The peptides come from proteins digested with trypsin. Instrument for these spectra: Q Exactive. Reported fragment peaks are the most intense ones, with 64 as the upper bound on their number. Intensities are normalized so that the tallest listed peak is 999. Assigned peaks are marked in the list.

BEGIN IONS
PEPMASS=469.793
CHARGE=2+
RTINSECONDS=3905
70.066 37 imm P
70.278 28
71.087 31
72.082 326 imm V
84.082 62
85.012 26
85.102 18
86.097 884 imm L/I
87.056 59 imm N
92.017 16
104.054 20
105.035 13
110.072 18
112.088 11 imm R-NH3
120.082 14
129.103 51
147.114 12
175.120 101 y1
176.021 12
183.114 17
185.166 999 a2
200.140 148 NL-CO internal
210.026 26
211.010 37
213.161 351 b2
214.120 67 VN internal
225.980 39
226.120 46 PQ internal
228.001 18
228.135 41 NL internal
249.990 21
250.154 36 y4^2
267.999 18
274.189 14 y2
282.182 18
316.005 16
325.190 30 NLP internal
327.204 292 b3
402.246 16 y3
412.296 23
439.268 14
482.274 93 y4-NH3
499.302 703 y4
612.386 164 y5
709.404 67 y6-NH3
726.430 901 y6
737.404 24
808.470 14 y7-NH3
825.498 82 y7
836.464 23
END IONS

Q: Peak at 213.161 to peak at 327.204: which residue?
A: Measured gap 114.043 versus residue mass 114.043: a match to asparagine (N).

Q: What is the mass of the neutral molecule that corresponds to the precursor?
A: 937.571 Da; that is (m/z − 1.00728) times 2.

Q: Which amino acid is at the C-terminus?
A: Arginine, R.

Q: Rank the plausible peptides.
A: LVNLPQVR (prob. 0.99)

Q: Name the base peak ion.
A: Peak m/z 185.166 -> a2: the first 2 residues (LV), charge 1+, minus CO.